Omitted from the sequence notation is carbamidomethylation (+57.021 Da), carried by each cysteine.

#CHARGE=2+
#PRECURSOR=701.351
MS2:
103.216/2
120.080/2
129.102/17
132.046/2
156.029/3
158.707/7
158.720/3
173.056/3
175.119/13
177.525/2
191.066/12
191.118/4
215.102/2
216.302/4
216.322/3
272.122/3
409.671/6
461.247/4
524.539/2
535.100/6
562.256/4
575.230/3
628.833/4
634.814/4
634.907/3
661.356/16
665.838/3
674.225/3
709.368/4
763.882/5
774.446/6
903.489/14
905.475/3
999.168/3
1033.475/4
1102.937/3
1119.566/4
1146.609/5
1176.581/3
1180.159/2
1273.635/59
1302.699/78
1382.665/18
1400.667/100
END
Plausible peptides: {"AGPGSEELTVTNAR": "99%"}
Modifications: none
Intensity explained: 27%
Bond coverage: 9 of 13
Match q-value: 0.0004
Protein's organism: Homo sapiens
Residues whose order the peaks leave open: S5-E6, T9-V10, T11-A13
Peak identities: y1 (175.119) | y4 (461.247) | y6 (661.356) | y13++ (665.838) | y7 (774.446) | y8 (903.489) | y10 (1119.566) | y11 (1176.581) | y12 (1273.635)

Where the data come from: The sample under study is from Homo sapiens. Conditions of this sample: strain: HCT116; material: cells; treatment: DSP crosslinking; extract: immunoprecipitation, on-bead tryptic digest. Proteins were digested with trypsin. Spectra were acquired on Q Exactive Plus. Processing: isotope clusters collapsed and converted to charge 1; other peaks left as measured.